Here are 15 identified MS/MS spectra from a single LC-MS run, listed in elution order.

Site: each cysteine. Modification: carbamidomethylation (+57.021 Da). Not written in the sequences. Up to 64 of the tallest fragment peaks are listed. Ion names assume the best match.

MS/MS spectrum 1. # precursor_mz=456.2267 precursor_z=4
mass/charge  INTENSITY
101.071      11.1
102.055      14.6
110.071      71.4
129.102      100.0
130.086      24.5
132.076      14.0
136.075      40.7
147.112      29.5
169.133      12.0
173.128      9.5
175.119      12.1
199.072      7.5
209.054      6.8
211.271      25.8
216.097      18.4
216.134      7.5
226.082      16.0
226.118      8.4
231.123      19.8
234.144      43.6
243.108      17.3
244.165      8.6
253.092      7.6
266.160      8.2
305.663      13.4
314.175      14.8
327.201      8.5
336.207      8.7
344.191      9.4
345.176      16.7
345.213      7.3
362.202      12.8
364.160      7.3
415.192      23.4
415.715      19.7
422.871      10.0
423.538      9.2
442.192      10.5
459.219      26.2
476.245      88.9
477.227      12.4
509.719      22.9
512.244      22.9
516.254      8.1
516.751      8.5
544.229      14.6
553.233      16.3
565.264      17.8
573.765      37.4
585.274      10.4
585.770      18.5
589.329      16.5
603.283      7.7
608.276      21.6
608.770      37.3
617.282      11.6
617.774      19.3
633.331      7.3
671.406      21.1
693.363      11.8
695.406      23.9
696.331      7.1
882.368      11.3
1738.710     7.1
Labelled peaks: 129.102 [y1-H2O] | 476.245 [y4] | 110.071 [immonium H] | 234.144 [y2] | 573.765 [b10++] | 608.770 [b11-NH3++] | 147.112 [y1] | 459.219 [y4-NH3] | 130.086 [y1-NH3] | 608.276 [b11-H2O++] | 415.715 [b7++] | 216.097 [int QS] | 565.264 [y10++] | 243.108 [int NQ] | 345.176 [y3-NH3] | 589.329 [y5] | 362.202 [y3] | 693.363 [b6] | 617.282 [b11++] | 101.071 [immonium Q] | 344.191 [y3-H2O] | 266.160 [b2] | 516.254 [b9++] | 253.092 [int HD] | 216.134 [y2-H2O] | 364.160 [b3-NH3]
Sequence: KHDVNVHSNDSINQSK
Confidence in the match: very strong, 99%
Cleavages seen: 10 of 15
Order not shown by the fragments: K1-H2, D3-V6, S8-N9

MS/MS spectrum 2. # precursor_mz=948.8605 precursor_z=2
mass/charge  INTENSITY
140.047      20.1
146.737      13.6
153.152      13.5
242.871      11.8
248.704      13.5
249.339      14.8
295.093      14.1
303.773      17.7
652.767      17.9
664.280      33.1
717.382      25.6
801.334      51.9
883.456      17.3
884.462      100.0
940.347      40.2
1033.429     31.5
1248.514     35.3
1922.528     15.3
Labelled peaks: 801.334 [y6] | 940.347 [p-NH3++] | 1248.514 [y10] | 664.280 [y5] | 1033.429 [y8]
Sequence: CGGGGEMSQTMHCTNNR
Confidence in the match: strong, 90%
Cleavages seen: 4 of 16
Order not shown by the fragments: C1-M7, S8-Q9, T10-M11, C13-R17

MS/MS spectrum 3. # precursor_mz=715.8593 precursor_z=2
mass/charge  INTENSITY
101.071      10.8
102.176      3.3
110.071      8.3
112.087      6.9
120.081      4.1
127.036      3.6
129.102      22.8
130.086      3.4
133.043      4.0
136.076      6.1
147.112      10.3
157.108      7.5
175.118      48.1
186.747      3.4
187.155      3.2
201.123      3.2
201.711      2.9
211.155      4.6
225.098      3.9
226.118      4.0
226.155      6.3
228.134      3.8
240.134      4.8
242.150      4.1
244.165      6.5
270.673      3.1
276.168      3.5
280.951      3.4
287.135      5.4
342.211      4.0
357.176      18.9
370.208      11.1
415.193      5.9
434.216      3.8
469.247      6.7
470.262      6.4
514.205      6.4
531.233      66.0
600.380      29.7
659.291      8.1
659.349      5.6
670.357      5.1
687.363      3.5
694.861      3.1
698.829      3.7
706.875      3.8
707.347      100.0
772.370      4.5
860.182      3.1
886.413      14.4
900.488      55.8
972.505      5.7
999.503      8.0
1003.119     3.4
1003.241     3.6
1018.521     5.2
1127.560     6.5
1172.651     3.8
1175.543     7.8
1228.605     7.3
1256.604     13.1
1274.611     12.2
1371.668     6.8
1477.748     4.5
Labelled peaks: 707.347 [p-NH3++] | 531.233 [b4] | 900.488 [y7] | 175.118 [y1] | 357.176 [int DQL] | 886.413 [b7] | 1256.604 [b10] | 1274.611 [y10] | 101.071 [immonium Q] | 659.291 [b5] | 999.503 [b8] | 1175.543 [y9] | 157.108 [y1-H2O] | 1228.605 [a10] | 112.087 [immonium R-NH3] | 1127.560 [b9] | 514.205 [b4-NH3] | 415.193 [y3-NH3] | 659.349 [y5] | 287.135 [y2-NH3] | 772.370 [b6] | 242.150 [int QL] | 133.043 [immonium C(cam)] | 228.134 [int LN]
Sequence: RVCDQLNIQER
Confidence in the match: very strong, 99%
Cleavages seen: 9 of 10
Order not shown by the fragments: C3-D4

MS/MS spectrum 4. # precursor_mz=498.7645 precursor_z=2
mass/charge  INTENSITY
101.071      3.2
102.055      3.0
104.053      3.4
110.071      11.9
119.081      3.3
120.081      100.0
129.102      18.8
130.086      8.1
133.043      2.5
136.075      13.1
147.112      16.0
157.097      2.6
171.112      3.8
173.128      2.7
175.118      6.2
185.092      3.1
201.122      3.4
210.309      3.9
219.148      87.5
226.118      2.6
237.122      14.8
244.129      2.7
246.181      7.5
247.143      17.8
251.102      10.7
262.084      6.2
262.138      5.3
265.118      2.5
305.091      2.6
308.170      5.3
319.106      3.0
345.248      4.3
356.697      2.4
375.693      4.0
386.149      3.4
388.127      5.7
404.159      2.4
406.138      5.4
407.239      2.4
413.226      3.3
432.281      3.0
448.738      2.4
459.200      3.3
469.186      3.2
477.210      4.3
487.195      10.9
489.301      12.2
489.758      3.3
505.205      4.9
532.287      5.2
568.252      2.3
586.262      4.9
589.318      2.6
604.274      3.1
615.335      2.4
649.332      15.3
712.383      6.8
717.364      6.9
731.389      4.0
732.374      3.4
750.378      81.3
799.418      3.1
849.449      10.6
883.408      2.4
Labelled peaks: 120.081 [immonium F] | 219.148 [a2] | 750.378 [y7] | 129.102 [y1-H2O] | 247.143 [b2] | 147.112 [y1] | 649.332 [y6] | 489.301 [y5] | 849.449 [y8] | 130.086 [y1-NH3] | 246.181 [y2] | 262.084 [int TC] | 406.138 [int TCGS] | 345.248 [y3] | 375.693 [y7++] | 201.122 [int VT] | 732.374 [y7-H2O] | 489.758 [p-H2O++] | 319.106 [int TCG] | 432.281 [y4] | 244.129 [int GSV] | 173.128 [int VT-CO] | 226.118 [int GSV-H2O] | 305.091 [int CGS] | 133.043 [immonium C(cam)] | 404.159 [int CGSV]
Sequence: FVTCGSVVK
Confidence in the match: very strong, 99%
Cleavages seen: 8 of 8
Order not shown by the fragments: none

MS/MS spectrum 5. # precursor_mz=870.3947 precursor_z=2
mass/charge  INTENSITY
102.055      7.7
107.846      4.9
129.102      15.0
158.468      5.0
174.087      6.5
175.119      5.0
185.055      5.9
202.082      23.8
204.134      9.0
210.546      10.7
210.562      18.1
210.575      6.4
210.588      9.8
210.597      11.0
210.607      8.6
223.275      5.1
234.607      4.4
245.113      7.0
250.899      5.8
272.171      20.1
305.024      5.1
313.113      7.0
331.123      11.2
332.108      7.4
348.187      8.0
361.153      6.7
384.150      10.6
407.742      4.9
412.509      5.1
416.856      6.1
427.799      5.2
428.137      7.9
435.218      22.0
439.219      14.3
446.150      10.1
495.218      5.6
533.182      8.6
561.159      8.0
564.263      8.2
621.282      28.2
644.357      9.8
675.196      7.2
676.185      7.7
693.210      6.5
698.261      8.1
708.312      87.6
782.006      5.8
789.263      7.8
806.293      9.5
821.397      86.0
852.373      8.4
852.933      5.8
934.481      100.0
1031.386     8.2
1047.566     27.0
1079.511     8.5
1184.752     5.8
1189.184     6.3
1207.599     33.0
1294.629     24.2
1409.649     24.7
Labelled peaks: 934.481 [y10] | 708.312 [y8] | 821.397 [y9] | 1207.599 [y12] | 621.282 [y7] | 1047.566 [y11] | 1409.649 [y14] | 1294.629 [y13] | 202.082 [b2] | 435.218 [y5] | 129.102 [y1-H2O] | 331.123 [b3] | 446.150 [b4] | 806.293 [b7] | 204.134 [y2] | 533.182 [b5] | 564.263 [y6] | 348.187 [y4] | 428.137 [b4-H2O] | 789.263 [b7-NH3] | 102.055 [immonium E] | 676.185 [b6-NH3] | 332.108 [int SED] | 675.196 [b6-H2O] | 313.113 [b3-H2O] | 361.153 [int SCI] | 693.210 [b6] | 174.087 [a2] | 185.055 [b2-NH3]
Sequence: NSEDSCIIISGESGSGK
Confidence in the match: very strong, 99%
Cleavages seen: 13 of 16
Order not shown by the fragments: N1-S2, G14-S15, G16-K17

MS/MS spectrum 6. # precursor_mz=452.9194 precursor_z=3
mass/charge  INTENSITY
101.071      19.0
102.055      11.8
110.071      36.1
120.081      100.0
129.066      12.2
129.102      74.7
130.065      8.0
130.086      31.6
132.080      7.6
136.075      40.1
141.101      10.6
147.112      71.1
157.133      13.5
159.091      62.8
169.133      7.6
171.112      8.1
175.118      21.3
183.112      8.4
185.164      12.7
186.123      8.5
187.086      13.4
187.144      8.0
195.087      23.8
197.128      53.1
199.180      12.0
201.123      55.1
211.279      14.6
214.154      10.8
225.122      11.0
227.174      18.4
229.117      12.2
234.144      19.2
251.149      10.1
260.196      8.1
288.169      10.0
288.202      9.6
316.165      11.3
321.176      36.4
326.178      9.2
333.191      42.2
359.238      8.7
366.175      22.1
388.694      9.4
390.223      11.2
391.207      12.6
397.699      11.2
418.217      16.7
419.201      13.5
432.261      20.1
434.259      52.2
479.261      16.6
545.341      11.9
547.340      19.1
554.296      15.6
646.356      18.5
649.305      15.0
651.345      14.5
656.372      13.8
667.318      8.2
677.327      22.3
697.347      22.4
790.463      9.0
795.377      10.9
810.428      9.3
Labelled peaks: 120.081 [immonium F] | 129.102 [y1-H2O] | 147.112 [y1] | 159.091 [immonium W] | 333.191 [y2] | 110.071 [immonium H] | 130.086 [y1-NH3] | 432.261 [y3] | 101.071 [a1] | 418.217 [b4-H2O] | 656.372 [y5-NH3] | 419.201 [b4-NH3] | 545.341 [y4] | 316.165 [y2-NH3] | 397.699 [b7-H2O++] | 225.122 [b2-NH3] | 795.377 [b7-NH3] | 214.154 [a2] | 667.318 [b6-NH3]
Sequence: QIGHFTQLVWK
Confidence in the match: strong, 90%
Cleavages seen: 4 of 10
Order not shown by the fragments: Q1-Q7

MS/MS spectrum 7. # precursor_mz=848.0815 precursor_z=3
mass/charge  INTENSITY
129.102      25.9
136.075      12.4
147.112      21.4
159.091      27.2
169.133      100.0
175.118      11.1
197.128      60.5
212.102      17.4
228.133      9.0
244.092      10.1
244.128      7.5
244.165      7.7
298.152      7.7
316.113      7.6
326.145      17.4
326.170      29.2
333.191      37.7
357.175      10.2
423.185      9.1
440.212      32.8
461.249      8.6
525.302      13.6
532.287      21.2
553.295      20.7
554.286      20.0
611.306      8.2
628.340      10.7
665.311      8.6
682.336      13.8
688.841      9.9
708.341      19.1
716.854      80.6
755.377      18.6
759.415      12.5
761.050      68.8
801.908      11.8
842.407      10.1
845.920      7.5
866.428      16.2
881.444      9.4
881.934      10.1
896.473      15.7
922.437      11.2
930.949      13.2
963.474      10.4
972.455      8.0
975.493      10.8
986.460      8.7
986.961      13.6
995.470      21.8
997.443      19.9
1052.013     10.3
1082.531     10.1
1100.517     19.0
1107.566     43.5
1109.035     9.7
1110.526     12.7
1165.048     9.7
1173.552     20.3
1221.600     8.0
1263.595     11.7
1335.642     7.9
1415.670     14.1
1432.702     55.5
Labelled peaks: 169.133 [a2] | 716.854 [y12++] | 197.128 [b2] | 1432.702 [y12] | 1107.566 [y9] | 333.191 [y2] | 440.212 [b4] | 326.170 [b3] | 159.091 [immonium W] | 129.102 [y1-H2O] | 995.470 [y17++] | 147.112 [y1] | 532.287 [y4] | 553.295 [b5] | 1173.552 [y20++] | 554.286 [y9++] | 997.443 [b9] | 708.341 [y12-NH3++] | 1100.517 [y19-NH3++] | 212.102 [int PN] | 326.145 [int PNN] | 866.428 [y15++] | 896.473 [y7] | 1415.670 [y12-NH3] | 682.336 [b6] | 525.302 [a5] | 986.961 [y17-NH3++] | 930.949 [y16++] | 1110.526 [b10] | 759.415 [y6] | 801.908 [y14++] | 922.437 [y16-NH3++] | 628.340 [y5-NH3] | 1052.013 [y18++] | 357.175 [int ENL] | 1082.531 [a10] | 842.407 [p-NH3+++] | 244.092 [int EN] | 1165.048 [y20-NH3++] | 1109.035 [y19++] | 423.185 [b4-NH3] | 228.133 [int NL] | 986.460 [y17-H2O++] | 665.311 [b6-NH3] | 461.249 [y3] | 611.306 [y10++] | 1221.600 [y10] | 1335.642 [y11] | 316.113 [int EEG]
Sequence: PVENLEEEGLPNNPNHNIAQWK
Confidence in the match: very strong, 99%
Cleavages seen: 18 of 21
Order not shown by the fragments: P1-V2, P14-N15, N17-I18

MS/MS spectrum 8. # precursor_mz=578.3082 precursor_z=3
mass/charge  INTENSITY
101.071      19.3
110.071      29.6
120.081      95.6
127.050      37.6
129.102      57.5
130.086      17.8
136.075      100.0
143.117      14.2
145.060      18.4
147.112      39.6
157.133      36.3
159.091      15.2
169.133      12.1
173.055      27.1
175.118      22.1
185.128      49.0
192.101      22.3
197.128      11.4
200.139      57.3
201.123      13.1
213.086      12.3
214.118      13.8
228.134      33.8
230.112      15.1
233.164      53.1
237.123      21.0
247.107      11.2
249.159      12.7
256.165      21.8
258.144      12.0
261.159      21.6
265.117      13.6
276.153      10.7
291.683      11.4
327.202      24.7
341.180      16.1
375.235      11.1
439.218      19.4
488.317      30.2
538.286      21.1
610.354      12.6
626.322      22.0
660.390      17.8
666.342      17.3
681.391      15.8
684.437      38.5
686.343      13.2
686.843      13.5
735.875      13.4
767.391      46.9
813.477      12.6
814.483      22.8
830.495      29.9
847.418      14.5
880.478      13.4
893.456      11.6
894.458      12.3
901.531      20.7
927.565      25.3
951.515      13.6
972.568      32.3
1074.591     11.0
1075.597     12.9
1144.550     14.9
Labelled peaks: 136.075 [immonium Y] | 129.102 [y1-H2O] | 767.391 [y6] | 147.112 [y1] | 228.134 [int GVA] | 173.055 [b2] | 538.286 [y4] | 439.218 [y3] | 101.071 [immonium Q] | 145.060 [a2] | 130.086 [y1-NH3] | 666.342 [y5] | 341.180 [int PDK] | 951.515 [y8] | 880.478 [y7] | 610.354 [int PDKLGV] | 258.144 [y2-H2O] | 276.153 [y2]
Sequence: GDPDKLGVALTQVYEK
Confidence in the match: very strong, 99%
Cleavages seen: 9 of 15
Order not shown by the fragments: G1-D2, P3-V8

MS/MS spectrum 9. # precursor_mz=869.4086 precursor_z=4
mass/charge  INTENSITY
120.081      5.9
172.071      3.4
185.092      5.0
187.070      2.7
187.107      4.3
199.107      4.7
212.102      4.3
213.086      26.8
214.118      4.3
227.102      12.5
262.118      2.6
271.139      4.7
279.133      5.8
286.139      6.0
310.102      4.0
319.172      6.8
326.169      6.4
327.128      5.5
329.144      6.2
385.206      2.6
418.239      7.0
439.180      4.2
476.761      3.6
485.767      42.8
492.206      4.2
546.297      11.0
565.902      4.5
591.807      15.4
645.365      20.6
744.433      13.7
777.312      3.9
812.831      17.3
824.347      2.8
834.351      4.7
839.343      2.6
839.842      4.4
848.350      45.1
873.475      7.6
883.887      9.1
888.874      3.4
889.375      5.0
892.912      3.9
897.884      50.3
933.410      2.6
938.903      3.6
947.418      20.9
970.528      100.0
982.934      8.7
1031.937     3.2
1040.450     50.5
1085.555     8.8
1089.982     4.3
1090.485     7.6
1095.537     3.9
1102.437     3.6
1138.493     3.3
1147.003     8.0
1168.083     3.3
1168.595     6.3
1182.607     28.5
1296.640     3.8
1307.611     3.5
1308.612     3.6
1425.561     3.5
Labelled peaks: 970.528 [y9] | 1040.450 [b20++] | 897.884 [b17++] | 848.350 [b16++] | 485.767 [y9++] | 1182.607 [y11] | 213.086 [int PD] | 947.418 [b18++] | 645.365 [y6] | 812.831 [b15++] | 591.807 [y11++] | 744.433 [y7] | 227.102 [int PE] | 546.297 [y5] | 1085.555 [y10] | 982.934 [b19++] | 1147.003 [b22++] | 1090.485 [b21++ 13C] | 873.475 [y8] | 418.239 [y4] | 319.172 [y3] | 326.169 [int PEV] | 329.144 [int DVN] | 286.139 [int VAD] | 120.081 [immonium F] | 327.128 [int NPD] | 185.092 [int PD-CO] | 889.375 [b17-NH3++] | 271.139 [int QAA] | 199.107 [int PE-CO] | 565.902 [b16+++] | 839.842 [b16-NH3++] | 1089.982 [b21++] | 212.102 [int NP] | 214.118 [int VN] | 439.180 [int PDPE] | 777.312 [b14++] | 1296.640 [y12] | 938.903 [b18-NH3++] | 1102.437 [b10] | 476.761 [y9-H2O++] | 1425.561 [b13] | 888.874 [b17-H2O++] | 1138.493 [b22-NH3++] | 1031.937 [b20-NH3++] | 187.070 [int DA] | 262.118 [b2] | 385.206 [int VVAD] | 839.343 [b16-H2O++]
Sequence: FNDGDTISHDAHDQAAVVADVNPDPEVVQVGSR
Confidence in the match: very strong, 99%
Cleavages seen: 20 of 32
Order not shown by the fragments: F1-N2, D3-D10, A11-D13, G31-R33

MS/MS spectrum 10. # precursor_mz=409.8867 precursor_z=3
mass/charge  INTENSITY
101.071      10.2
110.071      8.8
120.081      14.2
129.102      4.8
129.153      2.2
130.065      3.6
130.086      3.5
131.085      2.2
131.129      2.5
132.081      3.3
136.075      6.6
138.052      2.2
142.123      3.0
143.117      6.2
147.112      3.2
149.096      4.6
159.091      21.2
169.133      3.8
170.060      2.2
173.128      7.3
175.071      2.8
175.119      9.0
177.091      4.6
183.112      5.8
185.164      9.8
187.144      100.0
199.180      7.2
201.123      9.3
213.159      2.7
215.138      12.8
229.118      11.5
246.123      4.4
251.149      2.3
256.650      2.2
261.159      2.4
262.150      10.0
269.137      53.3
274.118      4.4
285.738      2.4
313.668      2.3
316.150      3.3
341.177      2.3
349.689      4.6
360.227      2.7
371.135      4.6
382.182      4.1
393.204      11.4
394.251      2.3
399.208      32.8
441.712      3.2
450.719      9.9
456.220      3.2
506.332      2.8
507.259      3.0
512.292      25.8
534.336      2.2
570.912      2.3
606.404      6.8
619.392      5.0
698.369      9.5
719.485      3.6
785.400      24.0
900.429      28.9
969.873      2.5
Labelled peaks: 187.144 [a2] | 399.208 [y3] | 900.429 [y7] | 512.292 [y4] | 785.400 [y6] | 159.091 [immonium W] | 215.138 [b2] | 229.118 [int ID] | 393.204 [y6++] | 262.150 [y2] | 450.719 [y7++] | 698.369 [y5] | 201.123 [int ID-CO] | 175.119 [y1] | 110.071 [immonium H] | 349.689 [y5++] | 246.123 [int SW-CO] | 274.118 [int SW] | 382.182 [y3-NH3] | 316.150 [int IDS] | 441.712 [y7-H2O++] | 507.259 [y8++] | 341.177 [y5-NH3++] | 251.149 [int LH] | 256.650 [y4++]
Sequence: TLIDSWLHSR
Confidence in the match: very strong, 99%
Cleavages seen: 8 of 9
Order not shown by the fragments: T1-L2

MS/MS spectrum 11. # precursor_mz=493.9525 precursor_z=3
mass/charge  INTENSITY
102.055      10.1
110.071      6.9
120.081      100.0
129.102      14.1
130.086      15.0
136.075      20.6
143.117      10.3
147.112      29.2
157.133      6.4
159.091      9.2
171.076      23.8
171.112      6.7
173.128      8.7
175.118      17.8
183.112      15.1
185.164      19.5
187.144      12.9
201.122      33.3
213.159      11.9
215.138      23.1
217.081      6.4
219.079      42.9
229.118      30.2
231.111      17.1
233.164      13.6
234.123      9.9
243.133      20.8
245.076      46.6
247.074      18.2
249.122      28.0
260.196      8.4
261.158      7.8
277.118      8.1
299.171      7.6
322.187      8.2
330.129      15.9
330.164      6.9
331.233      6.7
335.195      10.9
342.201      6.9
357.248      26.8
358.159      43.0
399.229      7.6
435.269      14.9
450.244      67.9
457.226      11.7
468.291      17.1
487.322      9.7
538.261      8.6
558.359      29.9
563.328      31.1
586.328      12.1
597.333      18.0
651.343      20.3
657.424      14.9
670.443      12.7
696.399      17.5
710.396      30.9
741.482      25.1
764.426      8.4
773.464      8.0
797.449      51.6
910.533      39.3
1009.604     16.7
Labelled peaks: 797.449 [y7] | 358.159 [b3] | 910.533 [y8] | 201.122 [a2] | 229.118 [b2] | 147.112 [y1] | 597.333 [y5] | 696.399 [y6] | 468.291 [y4] | 1009.604 [y9] | 130.086 [y1-NH3] | 129.102 [y1-H2O] | 457.226 [int DELV] | 102.055 [immonium E] | 260.196 [y2] | 322.187 [int HAL] | 299.171 [y5++] | 399.229 [y7++] | 110.071 [immonium H] | 342.201 [int ELV] | 330.164 [a3] | 331.233 [y3]
Sequence: LDELVITVEHALK
Confidence in the match: very strong, 99%
Cleavages seen: 11 of 12
Order not shown by the fragments: L1-D2

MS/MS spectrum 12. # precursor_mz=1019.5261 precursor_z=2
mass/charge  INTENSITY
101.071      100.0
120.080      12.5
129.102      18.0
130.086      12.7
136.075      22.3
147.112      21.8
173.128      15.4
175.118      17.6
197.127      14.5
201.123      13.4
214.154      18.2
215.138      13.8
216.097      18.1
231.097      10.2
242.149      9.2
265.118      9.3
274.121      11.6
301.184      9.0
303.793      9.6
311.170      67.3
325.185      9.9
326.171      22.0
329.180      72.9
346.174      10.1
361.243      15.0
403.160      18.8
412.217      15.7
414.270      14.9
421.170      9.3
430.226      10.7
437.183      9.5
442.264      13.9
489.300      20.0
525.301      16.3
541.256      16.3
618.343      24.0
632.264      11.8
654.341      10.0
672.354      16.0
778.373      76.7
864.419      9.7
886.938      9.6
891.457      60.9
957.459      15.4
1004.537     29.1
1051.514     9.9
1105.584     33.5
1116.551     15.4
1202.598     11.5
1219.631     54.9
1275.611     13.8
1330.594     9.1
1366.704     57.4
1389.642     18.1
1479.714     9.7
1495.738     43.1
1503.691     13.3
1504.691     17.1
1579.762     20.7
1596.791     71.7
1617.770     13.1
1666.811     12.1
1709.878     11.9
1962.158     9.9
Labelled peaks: 101.071 [immonium Q] | 778.373 [y6] | 329.180 [b3] | 1596.791 [y13] | 311.170 [b3-H2O] | 891.457 [y7] | 1366.704 [y11] | 1219.631 [y10] | 1495.738 [y12] | 1105.584 [y9] | 1004.537 [y8] | 618.343 [y5] | 147.112 [y1] | 1579.762 [y13-NH3] | 489.300 [y4] | 403.160 [int ICE] | 214.154 [int QL-CO] | 216.097 [int SQ] | 129.102 [y1-H2O] | 525.301 [b5-H2O] | 672.354 [b6] | 173.128 [a2] | 361.243 [y3] | 414.270 [a4] | 197.127 [int LT-H2O] | 442.264 [b4] | 215.138 [int LT] | 201.123 [b2] | 130.086 [y1-NH3] | 120.080 [immonium F] | 1709.878 [y14] | 274.121 [int IC] | 1202.598 [y10-NH3] | 430.226 [int SQLT] | 231.097 [int TE] | 654.341 [b6-H2O] | 242.149 [int QL] | 301.184 [a3]
Sequence: LSQLTEFNTLICEQTIK
Confidence in the match: very strong, 99%
Cleavages seen: 14 of 16
Order not shown by the fragments: L1-S2, T15-I16

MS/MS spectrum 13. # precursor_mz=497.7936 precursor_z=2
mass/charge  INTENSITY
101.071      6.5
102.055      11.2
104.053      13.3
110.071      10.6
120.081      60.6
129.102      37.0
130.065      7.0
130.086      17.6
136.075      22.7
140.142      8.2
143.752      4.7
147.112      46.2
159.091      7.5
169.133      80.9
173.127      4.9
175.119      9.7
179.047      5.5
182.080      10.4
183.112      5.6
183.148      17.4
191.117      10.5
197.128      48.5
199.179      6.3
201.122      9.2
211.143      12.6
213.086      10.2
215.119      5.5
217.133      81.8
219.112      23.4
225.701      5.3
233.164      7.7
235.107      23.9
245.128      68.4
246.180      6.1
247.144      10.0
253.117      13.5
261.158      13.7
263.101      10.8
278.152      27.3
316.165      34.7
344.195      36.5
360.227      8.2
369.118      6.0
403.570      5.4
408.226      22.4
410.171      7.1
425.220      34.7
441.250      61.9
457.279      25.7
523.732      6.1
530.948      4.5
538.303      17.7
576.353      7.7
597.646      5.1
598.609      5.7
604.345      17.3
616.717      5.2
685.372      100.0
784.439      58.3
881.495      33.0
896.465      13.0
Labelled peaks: 685.372 [y5] | 169.133 [int PV-CO] | 441.250 [y7++] | 120.081 [immonium F] | 784.439 [y6] | 197.128 [int PV] | 147.112 [y1] | 129.102 [y1-H2O] | 344.195 [int PVF] | 425.220 [y3] | 881.495 [y7] | 278.152 [y2] | 457.279 [b4] | 408.226 [int FLF] | 538.303 [y4] | 130.086 [y1-NH3] | 183.148 [a2] | 604.345 [int PVFLF] | 261.158 [int FL] | 104.053 [immonium M] | 211.143 [b2] | 247.144 [int VF] | 360.227 [int VFL] | 233.164 [int FL-CO]
Sequence: IPVFLFMK
Confidence in the match: very strong, 99%
Cleavages seen: 7 of 7
Order not shown by the fragments: none

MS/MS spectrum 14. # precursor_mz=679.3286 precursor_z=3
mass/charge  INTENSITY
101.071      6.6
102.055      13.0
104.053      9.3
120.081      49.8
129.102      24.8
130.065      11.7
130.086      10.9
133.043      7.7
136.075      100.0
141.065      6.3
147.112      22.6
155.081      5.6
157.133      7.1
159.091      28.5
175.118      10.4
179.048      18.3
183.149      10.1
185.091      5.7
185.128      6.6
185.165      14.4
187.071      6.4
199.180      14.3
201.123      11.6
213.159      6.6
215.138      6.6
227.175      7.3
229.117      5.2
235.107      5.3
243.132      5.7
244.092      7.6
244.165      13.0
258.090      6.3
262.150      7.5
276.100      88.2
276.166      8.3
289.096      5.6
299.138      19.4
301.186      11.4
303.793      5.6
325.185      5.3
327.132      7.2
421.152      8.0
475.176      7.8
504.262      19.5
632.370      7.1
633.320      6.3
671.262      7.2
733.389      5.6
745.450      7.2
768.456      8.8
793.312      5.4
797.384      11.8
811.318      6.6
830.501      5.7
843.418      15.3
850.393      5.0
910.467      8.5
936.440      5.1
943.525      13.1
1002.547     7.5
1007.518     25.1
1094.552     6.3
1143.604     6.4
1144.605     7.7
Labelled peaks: 136.075 [immonium Y] | 120.081 [immonium F] | 1007.518 [y8] | 129.102 [y1-H2O] | 147.112 [y1] | 504.262 [y8++] | 299.138 [a2] | 943.525 [y8-CH4SO] | 102.055 [immonium E] | 797.384 [y6] | 130.086 [y1-NH3] | 104.053 [immonium M] | 910.467 [y7] | 244.092 [int GGE] | 671.262 [b6] | 327.132 [b2] | 811.318 [b8-H2O] | 1094.552 [y9] | 733.389 [y6-CH4SO] | 325.185 [int PLN]
Sequence: YYGGETASLSPLNM[Oxidation]LFEK
Confidence in the match: strong, 90%
Cleavages seen: 7 of 17
Order not shown by the fragments: G3-T6, A7-L9, N13-E17

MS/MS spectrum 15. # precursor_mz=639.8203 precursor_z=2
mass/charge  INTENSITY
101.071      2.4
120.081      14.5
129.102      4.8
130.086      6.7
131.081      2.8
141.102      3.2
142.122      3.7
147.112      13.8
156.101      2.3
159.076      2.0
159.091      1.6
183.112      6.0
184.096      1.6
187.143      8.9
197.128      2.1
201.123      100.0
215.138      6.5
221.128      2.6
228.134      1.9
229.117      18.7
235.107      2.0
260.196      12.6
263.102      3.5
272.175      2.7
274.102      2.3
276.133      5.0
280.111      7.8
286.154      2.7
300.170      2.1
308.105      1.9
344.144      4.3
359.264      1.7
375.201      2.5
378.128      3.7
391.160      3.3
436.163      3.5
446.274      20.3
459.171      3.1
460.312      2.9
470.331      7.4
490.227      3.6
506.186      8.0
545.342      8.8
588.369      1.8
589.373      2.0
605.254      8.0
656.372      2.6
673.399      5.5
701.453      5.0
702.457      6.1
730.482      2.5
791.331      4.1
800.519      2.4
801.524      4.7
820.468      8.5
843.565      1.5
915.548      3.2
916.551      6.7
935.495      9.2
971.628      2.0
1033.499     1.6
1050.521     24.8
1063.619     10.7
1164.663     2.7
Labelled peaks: 201.123 [a2] | 1050.521 [y8] | 446.274 [y3] | 229.117 [b2] | 120.081 [immonium F] | 147.112 [y1] | 260.196 [y2] | 935.495 [y7] | 545.342 [y4] | 820.468 [y6] | 506.186 [int DDFQ] | 130.086 [y1-NH3] | 673.399 [y5] | 276.133 [int FQ] | 129.102 [y1-H2O] | 344.144 [b3] | 378.128 [int DDF] | 490.227 [int DFQV] | 263.102 [int DF] | 391.160 [int DFQ] | 459.171 [b4] | 272.175 [int WL-CO] | 286.154 [int VW] | 656.372 [y5-NH3] | 375.201 [int FQV] | 101.071 [immonium Q] | 300.170 [int WL] | 235.107 [int DF-CO] | 228.134 [int QV] | 159.091 [immonium W] | 1033.499 [y8-NH3]
Sequence: DLDDFQVWLK
Confidence in the match: very strong, 99%
Cleavages seen: 8 of 9
Order not shown by the fragments: D1-L2

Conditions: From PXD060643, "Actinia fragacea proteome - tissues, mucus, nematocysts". Source species: Actinia fragacea. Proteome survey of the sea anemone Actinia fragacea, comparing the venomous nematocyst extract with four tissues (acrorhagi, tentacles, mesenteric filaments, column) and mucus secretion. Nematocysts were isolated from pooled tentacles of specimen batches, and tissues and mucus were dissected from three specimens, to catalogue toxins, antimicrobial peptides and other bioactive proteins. Experimental condition: material: nematocysts; extract: SDT buffer protein extract, trypsin digest. The protease here was trypsin. Mass spectrometer used: Q Exactive HF.